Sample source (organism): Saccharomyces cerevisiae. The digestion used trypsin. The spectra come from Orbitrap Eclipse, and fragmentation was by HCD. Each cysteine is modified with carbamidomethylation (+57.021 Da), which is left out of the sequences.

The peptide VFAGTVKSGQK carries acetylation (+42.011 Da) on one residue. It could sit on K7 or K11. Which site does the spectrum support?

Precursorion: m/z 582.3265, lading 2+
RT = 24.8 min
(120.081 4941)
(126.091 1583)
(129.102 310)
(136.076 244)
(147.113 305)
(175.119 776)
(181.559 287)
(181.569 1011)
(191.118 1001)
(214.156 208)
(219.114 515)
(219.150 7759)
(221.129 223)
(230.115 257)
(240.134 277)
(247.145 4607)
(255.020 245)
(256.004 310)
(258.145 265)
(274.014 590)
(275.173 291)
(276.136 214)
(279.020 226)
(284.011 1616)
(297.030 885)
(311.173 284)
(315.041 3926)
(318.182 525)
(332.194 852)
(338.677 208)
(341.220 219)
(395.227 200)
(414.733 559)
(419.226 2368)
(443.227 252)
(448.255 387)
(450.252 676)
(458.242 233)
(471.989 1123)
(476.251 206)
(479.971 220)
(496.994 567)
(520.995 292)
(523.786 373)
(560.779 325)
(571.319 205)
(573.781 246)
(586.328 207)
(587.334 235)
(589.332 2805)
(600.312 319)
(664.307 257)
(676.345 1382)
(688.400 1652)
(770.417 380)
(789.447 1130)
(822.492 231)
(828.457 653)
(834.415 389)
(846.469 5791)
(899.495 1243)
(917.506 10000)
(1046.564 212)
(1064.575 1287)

It is on K7, making the peptide VFAGTVK[Acetyl]SGQK. Looking at y1 at 147.113, y3 at 332.194 and y4 at 419.226, the match is with K7, not with K11.

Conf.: very strong
Matched peaks: 120.08 imm F, 126.09 imm K(ac)-NH3, 129.10 y1-H2O, 147.11 y1, 191.12 internal FA-CO, 219.11 internal FA, 219.15 a2, 230.12 internal AGT, 247.15 b2, 258.15 y2-NH3, 275.17 y2, 276.14 internal FAG, 318.18 b3, 332.19 y3, 395.23 y7++, 414.73 y8-H2O++, 419.23 y4, 443.23 internal K[Acetyl]SGQ, 448.26 a5, 450.25 y9-H2O++, 458.24 b5-H2O, 476.25 b5, 523.79 y10-H2O++, 571.32 y5-H2O, 589.33 y5, 688.40 y6, 789.45 y7, 828.46 y8-H2O, 846.47 y8, 899.50 y9-H2O, 917.51 y9, 1046.56 y10-H2O, 1064.58 y10